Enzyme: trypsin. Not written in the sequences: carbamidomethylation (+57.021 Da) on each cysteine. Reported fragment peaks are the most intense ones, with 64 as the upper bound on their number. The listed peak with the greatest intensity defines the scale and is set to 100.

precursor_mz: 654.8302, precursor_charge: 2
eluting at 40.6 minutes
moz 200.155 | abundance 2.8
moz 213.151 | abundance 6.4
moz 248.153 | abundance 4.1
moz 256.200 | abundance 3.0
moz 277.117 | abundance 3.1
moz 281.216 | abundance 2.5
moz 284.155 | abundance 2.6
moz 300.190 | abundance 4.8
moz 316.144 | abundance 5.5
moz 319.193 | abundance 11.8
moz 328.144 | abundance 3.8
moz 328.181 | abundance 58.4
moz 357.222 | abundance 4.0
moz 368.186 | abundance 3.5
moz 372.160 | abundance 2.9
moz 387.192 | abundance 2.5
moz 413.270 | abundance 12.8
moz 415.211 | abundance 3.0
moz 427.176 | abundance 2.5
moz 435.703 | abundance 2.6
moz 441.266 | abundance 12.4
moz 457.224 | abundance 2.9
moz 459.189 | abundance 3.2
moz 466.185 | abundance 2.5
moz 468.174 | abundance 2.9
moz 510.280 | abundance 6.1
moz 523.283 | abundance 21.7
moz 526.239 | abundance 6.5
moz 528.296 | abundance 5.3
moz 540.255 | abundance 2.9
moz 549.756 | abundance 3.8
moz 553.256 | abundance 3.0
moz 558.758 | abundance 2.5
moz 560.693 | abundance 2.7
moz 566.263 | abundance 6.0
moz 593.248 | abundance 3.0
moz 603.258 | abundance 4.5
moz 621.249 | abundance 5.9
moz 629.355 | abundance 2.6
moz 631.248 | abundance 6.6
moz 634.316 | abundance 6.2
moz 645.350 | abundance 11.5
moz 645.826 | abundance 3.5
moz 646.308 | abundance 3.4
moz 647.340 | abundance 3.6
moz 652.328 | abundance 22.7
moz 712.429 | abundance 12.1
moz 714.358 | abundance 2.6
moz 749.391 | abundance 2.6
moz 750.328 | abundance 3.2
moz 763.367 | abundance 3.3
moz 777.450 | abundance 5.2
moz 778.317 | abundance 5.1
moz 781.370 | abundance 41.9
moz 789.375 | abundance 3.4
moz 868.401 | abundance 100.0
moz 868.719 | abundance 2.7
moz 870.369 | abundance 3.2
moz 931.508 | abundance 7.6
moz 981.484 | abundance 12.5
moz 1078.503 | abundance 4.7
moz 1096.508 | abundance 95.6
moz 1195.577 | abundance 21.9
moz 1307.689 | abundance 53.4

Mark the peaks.
y3 +ATK = 319.19 | y5 +GF = 523.28 | y6 +E = 652.33 | y7 +E = 781.37 | y8 +S = 868.40 | y9 +L = 981.48 | y10 +D = 1096.51 | y11 +V = 1195.58 | b3 +IVD = 328.18 | b4 +L = 441.27 | b5 +S = 528.30 | y6-H2O = 634.32 | y7-H2O = 763.37 | y10-H2O = 1078.50 | y10-NH3²⁺ = 540.26 | b5-H2O = 510.28 | a3 = 300.19 | a4 = 413.27 | p-H2O²⁺ = 645.83 | p-NH3²⁺ = 646.31

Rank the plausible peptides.
IVDLSEEGFATK
Match probability: 0.99

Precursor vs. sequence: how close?
That is an error of -11.5 ppm, since the calculated m/z is 654.8377.

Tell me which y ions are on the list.
y3, y5, y6, y7, y8, y9, y10 and y11.

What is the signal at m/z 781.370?
The peak at m/z 781.370 comes from y7, that is, the last 7 residues (EEGFATK), charge 1+.

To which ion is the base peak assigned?
m/z: 868.401 | Ion: y8 | Description: the last 8 residues (SEEGFATK), charge 1+